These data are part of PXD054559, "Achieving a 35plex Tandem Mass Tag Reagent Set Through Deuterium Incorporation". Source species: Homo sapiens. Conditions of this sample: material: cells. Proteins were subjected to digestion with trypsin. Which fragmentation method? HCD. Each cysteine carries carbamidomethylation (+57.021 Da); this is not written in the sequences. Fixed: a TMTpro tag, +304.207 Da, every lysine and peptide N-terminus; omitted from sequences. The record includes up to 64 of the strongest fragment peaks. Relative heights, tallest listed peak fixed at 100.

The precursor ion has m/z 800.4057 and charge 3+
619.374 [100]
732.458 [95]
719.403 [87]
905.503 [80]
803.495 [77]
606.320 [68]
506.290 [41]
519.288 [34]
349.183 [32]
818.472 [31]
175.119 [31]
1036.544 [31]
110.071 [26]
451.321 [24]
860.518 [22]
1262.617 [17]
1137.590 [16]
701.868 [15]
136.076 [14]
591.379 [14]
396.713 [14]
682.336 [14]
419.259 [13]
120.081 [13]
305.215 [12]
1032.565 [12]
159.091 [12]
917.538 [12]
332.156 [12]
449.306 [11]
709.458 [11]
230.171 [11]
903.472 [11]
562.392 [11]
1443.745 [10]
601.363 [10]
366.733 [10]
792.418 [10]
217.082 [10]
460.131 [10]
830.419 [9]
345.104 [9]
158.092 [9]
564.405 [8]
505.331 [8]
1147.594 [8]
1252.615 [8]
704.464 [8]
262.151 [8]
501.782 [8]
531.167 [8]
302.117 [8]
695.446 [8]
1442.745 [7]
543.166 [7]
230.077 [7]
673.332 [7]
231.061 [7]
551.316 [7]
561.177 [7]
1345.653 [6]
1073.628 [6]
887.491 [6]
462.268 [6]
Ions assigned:
175.12 y1
262.15 y2
349.18 y3
462.27 y4
519.29 y5
606.32 y6
719.40 y7
818.47 y8
905.50 y9
1036.54 y10
1137.59 y11
1252.62 y12
419.26 b1
506.29 b2
619.37 b3
732.46 b4
803.50 b5
860.52 b6
917.54 b7
1032.57 b8
1147.59 b9
1262.62 b10
158.09 y1-NH3
332.16 y3-NH3
887.49 y9-H2O
601.36 b3-H2O
1345.65 b11-H2O
591.38 a3
704.46 a4
217.08 int DT
230.08 int GGD
231.06 int DD
345.10 int GGDD
305.22 whole tag
Peptide: NSLLAGGDDDTMSVISGISSR - 99%
Elemental formula: C92[13C]7H168N26[15N]2O38S
Share of listed intensity explained: 74%
Backbone bonds with an ion: 20 of 20
Protein: Cohesin subunit SA-2 (STAG2, Q8N3U4)
Observed mass: 2398.195 Da
Order taken from the database: none